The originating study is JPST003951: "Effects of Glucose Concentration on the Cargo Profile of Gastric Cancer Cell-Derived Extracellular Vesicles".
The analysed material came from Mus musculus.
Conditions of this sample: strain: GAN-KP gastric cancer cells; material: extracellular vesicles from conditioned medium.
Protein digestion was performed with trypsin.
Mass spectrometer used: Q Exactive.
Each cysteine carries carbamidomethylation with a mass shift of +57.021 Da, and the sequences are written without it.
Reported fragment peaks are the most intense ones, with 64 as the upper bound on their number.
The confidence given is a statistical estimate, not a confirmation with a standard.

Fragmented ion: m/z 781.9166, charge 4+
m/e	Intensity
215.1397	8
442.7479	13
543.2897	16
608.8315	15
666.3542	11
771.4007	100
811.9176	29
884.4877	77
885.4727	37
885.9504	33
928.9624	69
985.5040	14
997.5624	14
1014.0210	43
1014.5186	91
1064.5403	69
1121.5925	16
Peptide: ARVTDVELITGLSFYQDRQESVSELLR
Est. probability: 0.90
Chemical formula: C136H222N38O46 | Calculated monoisotopic mass: 3123.6200 Da | Precursor error: +5.5 ppm | Cleavages seen: 10 of 26 | Precursor neutral mass: 3123.637 Da | Residues whose order the peaks leave open: A1-D5, V6-E7, S13-F14, Y15-Q16, R18-R27
Fragment annotation: {"int. IT": 215.1397, "b8++": 442.7479, "b5": 543.2897, "y10++": 608.8315, "y11++": 666.3542, "b7": 771.4007, "y13++": 811.9176, "b8": 884.4877, "y15++": 928.9624, "y16++": 985.5040, "b9": 997.5624, "y17++": 1014.0210, "y17++ iso1": 1014.5186, "y18++": 1064.5403}